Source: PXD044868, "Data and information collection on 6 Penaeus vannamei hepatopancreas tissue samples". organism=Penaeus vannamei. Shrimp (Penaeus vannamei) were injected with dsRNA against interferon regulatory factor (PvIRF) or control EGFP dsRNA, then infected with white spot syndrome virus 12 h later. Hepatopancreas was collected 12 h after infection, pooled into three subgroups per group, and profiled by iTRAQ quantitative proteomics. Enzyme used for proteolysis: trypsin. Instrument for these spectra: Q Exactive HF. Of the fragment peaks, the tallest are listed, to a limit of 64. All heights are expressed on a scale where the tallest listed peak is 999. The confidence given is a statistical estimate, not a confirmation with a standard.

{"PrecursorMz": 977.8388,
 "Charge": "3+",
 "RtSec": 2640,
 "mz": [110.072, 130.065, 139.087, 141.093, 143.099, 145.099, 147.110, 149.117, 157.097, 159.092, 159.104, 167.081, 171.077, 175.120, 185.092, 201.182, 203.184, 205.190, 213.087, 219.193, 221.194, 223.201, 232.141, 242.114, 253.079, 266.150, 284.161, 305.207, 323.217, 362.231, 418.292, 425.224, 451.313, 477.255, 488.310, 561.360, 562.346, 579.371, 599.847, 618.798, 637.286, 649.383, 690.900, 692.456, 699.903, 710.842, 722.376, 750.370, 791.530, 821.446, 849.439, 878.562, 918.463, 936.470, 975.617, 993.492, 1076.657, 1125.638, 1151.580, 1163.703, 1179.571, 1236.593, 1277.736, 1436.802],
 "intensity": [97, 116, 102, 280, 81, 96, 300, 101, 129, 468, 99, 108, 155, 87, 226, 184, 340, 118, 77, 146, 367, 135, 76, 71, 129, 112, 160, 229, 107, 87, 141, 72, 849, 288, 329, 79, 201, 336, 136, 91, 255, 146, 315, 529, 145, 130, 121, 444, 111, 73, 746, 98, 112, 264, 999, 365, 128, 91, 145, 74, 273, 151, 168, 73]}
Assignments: 157.097 (PS-CO internal); 159.092 (W immonium); 167.081 (PS-H2O internal); 185.092 (PS internal); 266.150 (PSV-H2O internal); 284.161 (PSV internal); 362.231 (b(1)+); 451.313 (y(1)+); 477.255 (b(2)+); 488.310 (y(6)++); 561.360 (y(2)-H2O+); 562.346 (y(2)-NH3+); 579.371 (y(2)+); 637.286 (b(3)+); 692.456 (y(3)+); 722.376 (a(4)+); 750.370 (b(4)+); 791.530 (y(4)+); 821.446 (a(5)+); 849.439 (b(5)+); 878.562 (y(5)+); 918.463 (b(6)-H2O+); 936.470 (b(6)+); 975.617 (y(6)+); 993.492 (b(7)+); 1076.657 (y(7)+); 1151.580 (a(8)+); 1163.703 (y(8)+); 1179.571 (b(8)+); 1236.593 (b(9)+); 1277.736 (y(10)+)
Candidate: [iTRAQ8plex]-GDC[Carbamidomethyl]IVSGWGTTSEGGSTPSVLQK[iTRAQ8plex] (prob. 0.99)
Chemical formula: C111[13C]14H203N33[15N]2O43S
Monoisotopic mass: 2930.4905 Da
Mass error: +1.4 ppm
Intensity explained: 64%
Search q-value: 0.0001
Residues whose order the peaks leave open: T10-E13